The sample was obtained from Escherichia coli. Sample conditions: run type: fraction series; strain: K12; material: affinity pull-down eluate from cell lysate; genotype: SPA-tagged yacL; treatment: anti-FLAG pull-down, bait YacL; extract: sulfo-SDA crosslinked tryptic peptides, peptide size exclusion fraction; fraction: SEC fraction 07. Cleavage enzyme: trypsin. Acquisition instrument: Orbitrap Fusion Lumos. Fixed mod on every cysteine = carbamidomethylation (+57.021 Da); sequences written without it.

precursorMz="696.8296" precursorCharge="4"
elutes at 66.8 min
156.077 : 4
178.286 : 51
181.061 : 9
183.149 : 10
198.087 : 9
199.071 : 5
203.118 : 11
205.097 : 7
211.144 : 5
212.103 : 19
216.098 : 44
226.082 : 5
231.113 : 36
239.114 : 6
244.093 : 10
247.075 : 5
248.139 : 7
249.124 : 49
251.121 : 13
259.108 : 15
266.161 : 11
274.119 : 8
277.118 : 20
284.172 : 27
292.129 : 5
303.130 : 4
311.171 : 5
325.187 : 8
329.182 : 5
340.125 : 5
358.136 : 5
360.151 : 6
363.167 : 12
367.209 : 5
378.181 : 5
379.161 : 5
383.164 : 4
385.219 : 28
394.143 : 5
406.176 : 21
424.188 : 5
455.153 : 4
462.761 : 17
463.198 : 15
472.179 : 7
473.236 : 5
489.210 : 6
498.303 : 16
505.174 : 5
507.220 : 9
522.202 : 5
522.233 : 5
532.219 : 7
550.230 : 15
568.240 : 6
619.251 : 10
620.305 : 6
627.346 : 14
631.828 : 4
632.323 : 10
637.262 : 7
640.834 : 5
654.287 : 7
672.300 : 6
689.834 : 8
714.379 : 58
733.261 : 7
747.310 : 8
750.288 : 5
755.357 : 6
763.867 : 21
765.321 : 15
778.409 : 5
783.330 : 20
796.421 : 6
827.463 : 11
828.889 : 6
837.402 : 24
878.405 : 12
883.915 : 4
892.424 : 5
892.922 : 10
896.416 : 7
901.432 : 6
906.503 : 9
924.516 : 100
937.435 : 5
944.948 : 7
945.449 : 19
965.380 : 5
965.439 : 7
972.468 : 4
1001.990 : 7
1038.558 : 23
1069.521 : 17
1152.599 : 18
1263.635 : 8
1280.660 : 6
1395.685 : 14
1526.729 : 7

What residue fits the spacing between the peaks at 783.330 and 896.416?
The two peaks differ by 113.086; this matches leucine or isoleucine (L/I), residue mass 113.084.

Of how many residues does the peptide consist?
Number of residues: 24.

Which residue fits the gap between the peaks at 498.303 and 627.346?
The residue matching the gap of 129.043 is glutamate (E), residue mass 129.043.

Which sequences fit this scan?
EFFGSSQLSQFMDQNNPLSEITHK
Chance of being right: 0.99

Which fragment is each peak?
y2 (284.172), y3 (385.219), y4 (498.303), y5 (627.346), y6 (714.379), y7 (827.463), y8 (924.516), y8^2 (462.761), y9 (1038.558), y10 (1152.599), y11 (1280.660), y11^2 (640.834), y12 (1395.685), y13 (1526.729), y13^2 (763.867), y14^2 (837.402), y15^2 (901.432), y16^2 (944.948), b2 (277.118), b3 (424.188), b5 (568.240), b7 (783.330), b8 (896.416), y2-H2O (266.161), y3-H2O (367.209), y8-H2O (906.503), y11-NH3 (1263.635), y11-H2O^2 (631.828), y11-NH3^2 (632.323), y12-NH3^2 (689.834), y13-NH3^2 (755.357), y14-NH3^2 (828.889), y15-H2O^2 (892.424), y15-NH3^2 (892.922), b2-H2O (259.108), b3-H2O (406.176), b4-H2O (463.198), b5-H2O (550.230), b6-H2O (637.262), b7-H2O (765.321), b8-H2O (878.405), b9-H2O (965.439), a2 (249.124), internal PL-CO (183.149), internal SQ-H2O (198.087), internal FG (205.097), internal PL (211.144), internal NP (212.103), internal SQ (216.098), internal TH (239.114), internal DQ (244.093), internal MD (247.075), internal FGS-H2O (274.119), internal FGS (292.129), internal SSQ (303.130), internal SQL-H2O (311.171), internal NPL (325.187), internal SQL (329.182), internal DQN (358.136), internal GSSQ (360.151), internal SQF (363.167), internal FGSS (379.161), internal FMD (394.143), internal DQNN (472.179), internal QFMD (522.202)

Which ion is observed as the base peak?
For m/z 924.516, the assignment is y8: the last 8 residues (PLSEITHK), charge 1+.